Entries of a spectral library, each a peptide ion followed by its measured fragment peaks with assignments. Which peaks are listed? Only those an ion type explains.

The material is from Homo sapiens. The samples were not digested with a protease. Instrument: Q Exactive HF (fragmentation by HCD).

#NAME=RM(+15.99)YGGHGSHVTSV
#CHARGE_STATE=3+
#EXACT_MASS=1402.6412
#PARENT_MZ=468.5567
mass=110.072, height=9999 = H immonium
mass=118.087, height=3641 = y1
mass=136.076, height=880 = Y immonium
mass=187.108, height=976 = y2-H2O
mass=205.119, height=4682 = y2
mass=306.167, height=696 = y3
mass=431.686, height=1264 = b8^2
mass=491.210, height=2809 = b9-H2O^2
mass=500.215, height=7848 = b9^2
mass=517.253, height=1329 = b5-CH4SO
mass=549.747, height=782 = b10^2
mass=581.249, height=1377 = b5
mass=591.267, height=1257 = b11-H2O^2
mass=718.305, height=790 = b6
mass=798.365, height=816 = b8-CH4SO
mass=862.368, height=1388 = b8
//
ID confidence: confident, 99%

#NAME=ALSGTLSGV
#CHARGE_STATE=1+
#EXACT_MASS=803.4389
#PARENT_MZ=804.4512
mass=72.082, height=2033 = V immonium
mass=86.097, height=6391 = L/I immonium
mass=157.134, height=1308 = a2
mass=175.108, height=1063 = y2
mass=185.129, height=2971 = b2
mass=228.098, height=3349 = internal SGT-H2O
mass=246.109, height=3752 = internal SGT
mass=258.145, height=745 = internal LSG
mass=262.140, height=3274 = y3
mass=272.161, height=1926 = b3
mass=302.174, height=880 = internal TLS
mass=311.171, height=1278 = b4-H2O
mass=329.182, height=837 = b4
mass=357.213, height=1050 = y4-H2O
mass=359.193, height=3291 = internal LSGT
mass=375.225, height=2082 = y4
mass=402.235, height=2242 = a5
mass=412.219, height=9999 = b5-H2O
mass=430.230, height=6020 = b5
mass=515.319, height=1395 = a6
mass=525.304, height=3945 = b6-H2O
mass=543.314, height=1512 = b6
mass=612.335, height=1492 = b7-H2O
mass=630.349, height=821 = b7
//
ID confidence: confident, 98%

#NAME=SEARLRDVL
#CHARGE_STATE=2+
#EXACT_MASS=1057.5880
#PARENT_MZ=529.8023
mass=84.045, height=1450 = E-H2O immonium
mass=86.097, height=5918 = L/I immonium
mass=102.056, height=1232 = E immonium
mass=132.102, height=2397 = y1
mass=189.087, height=2494 = a2
mass=217.082, height=2743 = b2
mass=357.206, height=825 = b6^2
mass=406.207, height=880 = b7-NH3^2
mass=414.720, height=9999 = b7^2
mass=421.764, height=8687 = y7^2
mass=464.254, height=722 = b8^2
mass=521.294, height=927 = precursor-NH3^2
mass=615.383, height=774 = y5
mass=811.408, height=1357 = b7-NH3
mass=825.495, height=1548 = y7-NH3
mass=910.477, height=674 = b8-NH3
//
ID confidence: confident, 98%

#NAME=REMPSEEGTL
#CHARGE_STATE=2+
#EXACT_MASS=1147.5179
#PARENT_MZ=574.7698
mass=84.045, height=3662 = E-H2O immonium
mass=86.097, height=9999 = L/I immonium
mass=102.055, height=3865 = E immonium
mass=112.087, height=823 = R-NH3 immonium
mass=132.102, height=3654 = y1
mass=215.139, height=2680 = y2-H2O
mass=233.150, height=1491 = y2
mass=272.160, height=2505 = y3-H2O
mass=417.193, height=2607 = b3
mass=565.763, height=1332 = precursor-H2O^2
mass=601.278, height=1329 = b5
mass=702.326, height=1129 = a6
mass=730.320, height=3541 = b6
mass=831.366, height=969 = a7
mass=859.357, height=2980 = b7
mass=916.386, height=2331 = b8
mass=1017.430, height=866 = b9
//
ID confidence: confident, 99%